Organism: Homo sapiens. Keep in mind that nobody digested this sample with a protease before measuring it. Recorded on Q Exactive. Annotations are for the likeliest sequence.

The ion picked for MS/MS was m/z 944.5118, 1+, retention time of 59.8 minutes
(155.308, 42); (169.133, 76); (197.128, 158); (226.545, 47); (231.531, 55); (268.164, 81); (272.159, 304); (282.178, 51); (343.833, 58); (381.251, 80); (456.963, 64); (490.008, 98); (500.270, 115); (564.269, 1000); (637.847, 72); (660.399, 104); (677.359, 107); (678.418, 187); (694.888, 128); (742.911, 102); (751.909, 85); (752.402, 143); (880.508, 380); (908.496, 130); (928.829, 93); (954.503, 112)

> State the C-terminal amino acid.
Methionine, i.e. M.

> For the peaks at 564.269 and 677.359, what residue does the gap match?
Subtraction gives 113.090, which matches the residue mass of leucine or isoleucine (L/I) (113.084).

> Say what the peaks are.
169.133: a2; 197.128: b2; 268.164: b3; 381.251: b4; 500.270: y5-64; 564.269: y5; 660.399: b7-18; 677.359: y6; 678.418: b7; 880.508: precursor-64

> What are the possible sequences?
VPALPSLTM(ox)
How sure: 98%

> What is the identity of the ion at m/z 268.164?
That's b3 at m/z 268.164, in other words the first 3 residues (VPA), charge 1+.

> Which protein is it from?
RAF proto-oncogene serine/threonine-protein kinase (RAF1, P04049), residues 206 to 214.